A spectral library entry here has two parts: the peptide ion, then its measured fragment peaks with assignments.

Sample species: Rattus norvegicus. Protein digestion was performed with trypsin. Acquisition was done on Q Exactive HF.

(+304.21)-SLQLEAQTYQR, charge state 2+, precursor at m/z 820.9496
1640.892 : 999 precursor
1483.768 : 859
1479.755 : 789
1576.835 : 298
1418.708 : 224
1415.698 : 157
1465.744 : 123
766.384 : 118 y6
1508.753 : 116
698.332 : 93
1462.733 : 91
633.389 : 77 b3
875.515 : 76 b5
746.471 : 73 b4
1249.654 : 67 y10
175.119 : 65 y1
451.320 : 64
1008.511 : 58 y8
1136.569 : 58 y9
305.214 : 58 whole tag
392.246 : 57 b1
230.170 : 56
138.055 : 56
895.427 : 46 y7
900.408 : 45
946.553 : 42 b6
1408.720 : 42
233.180 : 42
1336.688 : 41
1042.482 : 40
1411.732 : 39
583.305 : 37
505.330 : 33 b2
1074.613 : 32 b7
605.394 : 32 a3
204.086 : 31
1436.731 : 30
1623.862 : 30
468.278 : 29
811.947 : 29 precursor-H2O 2+
Estimated confidence: very high

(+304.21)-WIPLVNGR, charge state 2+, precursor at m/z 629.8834
1101.633 : 999
1097.620 : 872
1258.758 : 553 precursor
655.388 : 232 y6
604.377 : 181 b2
491.293 : 147 b1
1128.625 : 131
1084.609 : 112
638.362 : 96 y6-NH3
768.472 : 92 y7
1080.597 : 80
732.421 : 77
175.119 : 70 y1
814.514 : 69 b4
305.214 : 56 whole tag
463.298 : 53 a1
451.320 : 52
661.384 : 51
329.156 : 51 y3-NH3
1029.595 : 46
1026.585 : 44
954.551 : 42
211.144 : 38
230.170 : 36
110.071 : 33
595.356 : 30
751.445 : 29 y7-NH3
158.092 : 28 y1-NH3
831.489 : 26
419.257 : 24
310.212 : 23 int PLV
183.149 : 23
233.180 : 23
701.431 : 22 b3
159.092 : 22 imm(W)
1727.932 : 22
312.129 : 21
795.398 : 21
120.081 : 20
323.225 : 20
Estimated confidence: very high

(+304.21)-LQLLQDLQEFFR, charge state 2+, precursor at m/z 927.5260
1854.042 : 999 precursor
1696.918 : 951
657.427 : 860
551.224 : 839
770.511 : 658
1693.908 : 642
839.440 : 407 y6
841.546 : 333
1085.616 : 316
175.119 : 310 y1
875.403 : 279
558.357 : 240
326.113 : 185
1436.753 : 166 y11
120.081 : 164 imm(F)
970.589 : 160
665.267 : 156
418.298 : 147 b1
1015.610 : 133 b6
1460.795 : 130
546.357 : 126 b2
1195.610 : 121 y9
437.144 : 117
1679.896 : 116
1308.695 : 112 y10
1232.685 : 110
1082.526 : 86 y8
1722.906 : 82
1676.885 : 82
469.255 : 78 y3
305.214 : 74 whole tag
316.114 : 70
429.198 : 70
390.303 : 69 a1
1837.021 : 65
1419.732 : 64 y11-NH3
333.123 : 60
516.187 : 56
1622.874 : 56
362.236 : 54
Estimated confidence: very high